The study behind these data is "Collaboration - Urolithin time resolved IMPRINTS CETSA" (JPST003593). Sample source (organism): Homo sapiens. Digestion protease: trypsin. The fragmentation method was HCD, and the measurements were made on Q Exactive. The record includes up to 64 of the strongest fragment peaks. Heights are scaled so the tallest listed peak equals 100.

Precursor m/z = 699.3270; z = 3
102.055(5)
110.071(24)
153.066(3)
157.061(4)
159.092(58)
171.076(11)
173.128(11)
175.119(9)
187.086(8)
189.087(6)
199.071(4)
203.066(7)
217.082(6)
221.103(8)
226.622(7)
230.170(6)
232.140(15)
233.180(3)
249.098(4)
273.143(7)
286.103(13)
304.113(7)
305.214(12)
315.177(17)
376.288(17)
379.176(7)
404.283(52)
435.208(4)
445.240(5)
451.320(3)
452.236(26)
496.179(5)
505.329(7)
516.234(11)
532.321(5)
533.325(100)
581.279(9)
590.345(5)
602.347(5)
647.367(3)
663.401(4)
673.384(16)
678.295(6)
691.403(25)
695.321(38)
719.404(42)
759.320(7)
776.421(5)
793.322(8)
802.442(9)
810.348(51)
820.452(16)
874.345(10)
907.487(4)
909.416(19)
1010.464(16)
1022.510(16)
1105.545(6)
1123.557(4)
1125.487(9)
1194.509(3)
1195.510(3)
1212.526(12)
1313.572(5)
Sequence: [TMTpro]-VEWTSDTVDNEHM[Oxidation]GR - 99%
Modified residues: a TMTpro tag on the N-terminus and oxidation on M13 | Molecular formula: C81[13C]7H135N23[15N]2O32S | Precursor mass error: -0.5 ppm | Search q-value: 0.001 | Protein: E3 ubiquitin-protein ligase PPP1R11 (PPP1R11, O60927) | Location: 41-55 | Organism: Homo sapiens | Measured neutral mass: 2094.959 Da
Matched peaks: 102.055 -> imm. E, 110.071 -> imm. H, 159.092 -> imm. W, 171.076 -> int TS-H2O, 175.119 -> y1, 189.087 -> int TS, 199.071 -> int DT-H2O, 203.066 -> int SD, 217.082 -> int DT, 232.140 -> y2, 286.103 -> int TSD-H2O, 304.113 -> int TSD, 305.214 -> tag ion, 315.177 -> y3-CH4SO, 376.288 -> a1, 379.176 -> y3, 404.283 -> b1, 452.236 -> y4-CH4SO, 496.179 -> int DNEH, 505.329 -> a2, 516.234 -> y4, 533.325 -> b2, 581.279 -> y5-CH4SO, 691.403 -> a3, 695.321 -> y6-CH4SO, 719.404 -> b3, 759.320 -> y6, 802.442 -> b4-H2O, 810.348 -> y7-CH4SO, 820.452 -> b4, 874.345 -> y7, 907.487 -> b5, 909.416 -> y8-CH4SO, 1010.464 -> y9-CH4SO, 1022.510 -> b6, 1105.545 -> b7-H2O, 1123.557 -> b7, 1125.487 -> y10-CH4SO, 1212.526 -> y11-CH4SO, 1313.572 -> y12-CH4SO